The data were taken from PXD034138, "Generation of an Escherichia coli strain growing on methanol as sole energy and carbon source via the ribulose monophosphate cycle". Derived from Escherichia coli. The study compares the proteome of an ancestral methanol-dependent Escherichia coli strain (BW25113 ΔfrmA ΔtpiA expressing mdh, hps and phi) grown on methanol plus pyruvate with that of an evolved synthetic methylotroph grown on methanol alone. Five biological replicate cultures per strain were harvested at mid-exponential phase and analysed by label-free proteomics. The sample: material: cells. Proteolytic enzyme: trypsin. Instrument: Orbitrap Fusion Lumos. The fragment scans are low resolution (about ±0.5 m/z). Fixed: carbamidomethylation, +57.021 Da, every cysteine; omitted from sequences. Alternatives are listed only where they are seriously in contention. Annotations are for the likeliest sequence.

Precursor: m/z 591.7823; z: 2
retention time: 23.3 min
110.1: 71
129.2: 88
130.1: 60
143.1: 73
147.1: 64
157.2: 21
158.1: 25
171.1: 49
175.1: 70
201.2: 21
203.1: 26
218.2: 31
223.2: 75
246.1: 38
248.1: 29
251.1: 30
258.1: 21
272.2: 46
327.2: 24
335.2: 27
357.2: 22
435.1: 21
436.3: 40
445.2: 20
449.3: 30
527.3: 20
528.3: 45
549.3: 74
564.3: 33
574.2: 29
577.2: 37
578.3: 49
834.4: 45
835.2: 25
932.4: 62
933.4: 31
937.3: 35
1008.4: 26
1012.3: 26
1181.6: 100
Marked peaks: 129.2 -> y1-18; 143.1 -> a2; 147.1 -> y1; 578.3 -> y5; 171.1 -> b2; 834.4 -> b7; 218.2 -> y2; 449.3 -> b4; 1012.3 -> y8; 1008.4 -> a9; 835.2 -> b7 13C; 201.2 -> y2-17; 258.1 -> a3; 445.2 -> y4-18
Best hit: VADYRDNMAK - 0.99
Modified residues: none; Molecular formula: C49H79N15O17S; Calculated monoisotopic mass: 1181.5499 Da; Explained intensity: 34%; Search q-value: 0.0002; Source protein: Glutaredoxin 2 (grxB, P0AC61); Residues: 194-203; Protein's organism: Escherichia coli; Observed mass: 1181.550 Da; Order not fixed by the main ion series: V1-A2, D3-Y4, D6-N7